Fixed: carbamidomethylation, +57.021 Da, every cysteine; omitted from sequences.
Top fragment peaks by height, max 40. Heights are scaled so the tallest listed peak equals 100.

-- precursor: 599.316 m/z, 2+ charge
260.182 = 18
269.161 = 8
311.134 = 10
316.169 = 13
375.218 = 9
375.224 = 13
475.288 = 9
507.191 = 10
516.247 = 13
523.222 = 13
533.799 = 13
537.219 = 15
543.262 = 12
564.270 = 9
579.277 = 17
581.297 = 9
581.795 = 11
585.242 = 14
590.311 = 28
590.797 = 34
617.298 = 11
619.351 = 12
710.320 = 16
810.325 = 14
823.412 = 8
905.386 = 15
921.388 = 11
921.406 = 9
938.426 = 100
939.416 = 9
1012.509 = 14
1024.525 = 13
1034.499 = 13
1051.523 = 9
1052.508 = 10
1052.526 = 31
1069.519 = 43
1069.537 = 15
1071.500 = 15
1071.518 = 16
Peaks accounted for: 375.224 is y3 +DLK; 619.351 is y5 +MI; 1012.509 is y8 +ETY; 1069.519 is y9 +G; 579.277 is b5; 710.320 is b6 +M; 823.412 is b7 +I; 938.426 is b8 +D; 1051.523 is b9 +L; 1052.508 is y9-NH3; 921.406 is b8-NH3; 1034.499 is b9-NH3; 590.311 is parent-H2O^2; 590.797 is parent-NH3^2; 523.222 is YMID internal
Proposed sequence: KGETYMIDLK
Estimated confidence: 99%
Other possibilities: none
Mods: none
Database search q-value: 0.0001
Protein match: Large ribosomal subunit protein uL15 (rpl15, A0ABY6HUT0)
Species: Candidatus Lokiarchaeum
Measured neutral mass: 1196.617 Da
Residues the ladder does not order: E3-Y5

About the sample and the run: organism=Candidatus Lokiarchaeum ossiferum. The study asks which proteins interact with the archaeal actin homologue (Lokiactin) in the Asgard archaeon Candidatus Lokiarchaeum ossiferum, as part of work on actin-dependent protrusion dynamics and crawling motility. Formaldehyde-crosslinked enrichment cultures were lysed, and Lokiactin complexes were immunoprecipitated with an anti-Lokiactin antibody, with IgG beads as the negative control, in replicate pull-downs. Conditions of this sample: material: formaldehyde-crosslinked cell lysate; treatment: anti-Lokiactin antibody pull-down; extract: immunoprecipitation, on-bead digest. Proteins were cut into peptides with trypsin. Tandem mass spectra were obtained on timsTOF HT.